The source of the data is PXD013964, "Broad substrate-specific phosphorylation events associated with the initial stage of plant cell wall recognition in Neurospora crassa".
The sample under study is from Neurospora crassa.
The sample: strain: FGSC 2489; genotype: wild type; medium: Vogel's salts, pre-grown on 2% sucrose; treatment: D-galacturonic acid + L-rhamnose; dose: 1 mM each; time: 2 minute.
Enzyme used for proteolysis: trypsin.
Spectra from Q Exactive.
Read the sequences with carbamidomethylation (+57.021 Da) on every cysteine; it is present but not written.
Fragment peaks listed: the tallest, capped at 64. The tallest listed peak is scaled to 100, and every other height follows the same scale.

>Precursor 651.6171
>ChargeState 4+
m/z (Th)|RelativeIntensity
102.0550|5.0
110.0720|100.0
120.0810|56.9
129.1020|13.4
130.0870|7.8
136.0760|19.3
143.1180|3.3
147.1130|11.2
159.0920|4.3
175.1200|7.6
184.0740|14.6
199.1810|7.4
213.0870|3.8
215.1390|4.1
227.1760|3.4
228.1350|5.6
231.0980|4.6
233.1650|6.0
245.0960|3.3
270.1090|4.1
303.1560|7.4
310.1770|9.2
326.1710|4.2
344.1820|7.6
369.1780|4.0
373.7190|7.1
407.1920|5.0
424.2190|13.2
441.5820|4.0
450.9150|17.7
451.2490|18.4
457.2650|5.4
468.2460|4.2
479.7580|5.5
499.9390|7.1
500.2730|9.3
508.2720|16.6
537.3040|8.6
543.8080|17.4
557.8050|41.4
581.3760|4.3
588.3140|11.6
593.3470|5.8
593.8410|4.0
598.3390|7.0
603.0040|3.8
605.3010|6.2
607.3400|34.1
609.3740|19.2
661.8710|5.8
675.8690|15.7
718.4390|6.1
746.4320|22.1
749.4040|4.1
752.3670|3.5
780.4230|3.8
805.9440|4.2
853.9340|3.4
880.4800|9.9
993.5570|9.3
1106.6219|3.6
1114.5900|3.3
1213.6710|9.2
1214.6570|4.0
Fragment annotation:
  147.1130 y1 +K
  310.1770 y2 +Y
  424.2190 y3 +N
  537.3040 y4 +L
  880.4800 y7 +TEL
  993.5570 y8 +L
  609.3740 b5
  746.4320 b6 +H
  373.7190 b6++
  479.7580 b8++ +PD
  508.2720 b9++ +G
  557.8050 b10++ +V
  1213.6710 b11 +V
  607.3400 b11++
  675.8690 b12++ +H
  450.9150 b12+++
  749.4040 b13++ +F
  499.9390 b13+++
  805.9440 b14++ +L
  129.1020 y1-H2O
  130.0870 y1-NH3
  407.1920 y3-NH3
  175.1200 b3-H2O++
  598.3390 b11-H2O++
  581.3760 a5
  718.4390 a6
  199.1810 int IL-CO
  213.0870 int PD
  215.1390 int LT
  227.1760 int IL
  228.1350 int LN
  231.0980 int TE
  270.1090 int PDG
  326.1710 int LTE-H2O
  344.1820 int LTE
  369.1780 int PDGV
  457.2650 int LLTE
  468.2460 int PDGVV
  605.3010 int PDGVVH
  102.0550 imm. E
  110.0720 imm. H
  120.0810 imm. F
  136.0760 imm. Y
  451.2490 b12+++ iso1
  500.2730 b13+++ iso1
Rank 1: RPILEHPDGVVHFLLTELLNYK
Reliability: confident
Molecular formula: C122H191N31O32
Monoisotopic mass: 2602.4271 Da
Precursor error: +4.7 ppm
Explained intensity: 84%
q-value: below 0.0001
Source protein: E3 ubiquitin-protein ligase TOM1-like (B11B22.010, Q9P4Z1)
Protein positions: 2039-2060
Precursor neutral mass: 2602.439 Da
Residues whose order the peaks leave open: R1-E5, P7-D8, T16-L18